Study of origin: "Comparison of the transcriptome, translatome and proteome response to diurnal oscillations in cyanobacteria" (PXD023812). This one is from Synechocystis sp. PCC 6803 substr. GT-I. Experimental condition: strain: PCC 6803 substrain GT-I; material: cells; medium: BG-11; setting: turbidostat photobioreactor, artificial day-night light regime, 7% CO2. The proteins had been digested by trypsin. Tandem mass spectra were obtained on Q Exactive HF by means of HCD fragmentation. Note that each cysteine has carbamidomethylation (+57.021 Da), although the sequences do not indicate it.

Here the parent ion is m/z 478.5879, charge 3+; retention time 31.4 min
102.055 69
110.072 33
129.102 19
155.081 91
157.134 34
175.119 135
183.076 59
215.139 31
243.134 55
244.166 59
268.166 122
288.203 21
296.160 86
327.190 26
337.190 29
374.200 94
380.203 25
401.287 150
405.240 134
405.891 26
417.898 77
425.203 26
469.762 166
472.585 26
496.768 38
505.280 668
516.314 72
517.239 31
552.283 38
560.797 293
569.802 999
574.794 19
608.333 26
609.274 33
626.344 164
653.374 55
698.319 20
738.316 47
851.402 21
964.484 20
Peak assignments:
175.119: y1 +R
288.203: y2 +I
401.287: y3 +L
516.314: y4 +D
653.374: y5 +H
327.190: y5²⁺
405.240: y6²⁺ +R
469.762: y7²⁺ +E
505.280: y8²⁺ +A
569.802: y9²⁺ +E
380.203: y9³⁺
626.344: y10²⁺ +I
417.898: y10³⁺
183.076: b2 +(pyro)-QA
296.160: b3 +I
425.203: b4 +E
517.239: b9²⁺
496.768: y8-NH3²⁺
560.797: y9-H2O²⁺
155.081: a2
268.166: a3
472.585: parent-H2O³⁺
215.139: internal IE-CO
243.134: internal IE
102.055: imm E
110.072: imm H
Interpretation: (pyro)-QAIEAERHDLIR
Conf.: almost certain
Cleavages seen: 10 of 11
Organism: Synechocystis sp.
Precursor neutral mass: 1432.742 Da
Order taken from the database: Q1-A2